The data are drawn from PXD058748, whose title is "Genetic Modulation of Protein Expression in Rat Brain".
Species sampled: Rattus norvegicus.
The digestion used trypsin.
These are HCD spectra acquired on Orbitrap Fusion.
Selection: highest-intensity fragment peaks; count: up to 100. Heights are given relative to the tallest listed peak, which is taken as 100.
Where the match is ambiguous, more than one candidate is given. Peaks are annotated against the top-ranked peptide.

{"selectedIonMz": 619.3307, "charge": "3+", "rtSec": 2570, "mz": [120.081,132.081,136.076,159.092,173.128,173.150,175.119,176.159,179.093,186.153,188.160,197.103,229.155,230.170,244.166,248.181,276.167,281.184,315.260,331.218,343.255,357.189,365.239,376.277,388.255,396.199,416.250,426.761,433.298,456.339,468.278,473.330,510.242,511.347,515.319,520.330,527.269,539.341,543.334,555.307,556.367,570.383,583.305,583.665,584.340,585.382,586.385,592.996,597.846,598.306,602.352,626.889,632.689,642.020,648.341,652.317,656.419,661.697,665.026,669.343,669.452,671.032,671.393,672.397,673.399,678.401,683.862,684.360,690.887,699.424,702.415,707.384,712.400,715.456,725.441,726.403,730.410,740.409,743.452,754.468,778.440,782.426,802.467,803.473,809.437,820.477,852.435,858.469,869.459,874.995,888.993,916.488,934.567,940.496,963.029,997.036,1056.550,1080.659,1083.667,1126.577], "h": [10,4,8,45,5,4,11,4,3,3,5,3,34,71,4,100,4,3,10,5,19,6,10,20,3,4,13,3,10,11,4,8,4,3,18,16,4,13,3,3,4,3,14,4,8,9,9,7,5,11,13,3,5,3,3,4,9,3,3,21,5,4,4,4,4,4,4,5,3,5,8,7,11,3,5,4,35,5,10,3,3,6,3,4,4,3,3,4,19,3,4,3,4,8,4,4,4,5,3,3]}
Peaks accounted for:
  230.170 whole tag
  159.092 Imm-W
  730.410 b4
  669.343 y6
  869.459 y8
  515.319 b2
  602.352 b3
  416.250 b1
  598.306 y5
  175.119 y1
  712.400 b4-H2O
  702.415 a4
  940.496 y9
  584.340 b3-H2O
  782.426 y7
  1056.550 b7-H2O
  396.199 y3-NH3
  276.167 y2
  527.269 y4
  510.242 y4-NH3
  652.317 y6-NH3
  916.488 b5
  852.435 y8-NH3
  388.255 a1
  1126.577 y10
Suggested sequence: (tmt)-WVSQWASLAANHTR (99%)
Mods: a TMT 6/10/11-plex tag on the N-terminus; Elemental formula: C81[13C]4H127N24[15N]O22; Calculated mass: 1854.9692 Da; Share of listed intensity explained: 38%; Bonds covered: 12 of 13; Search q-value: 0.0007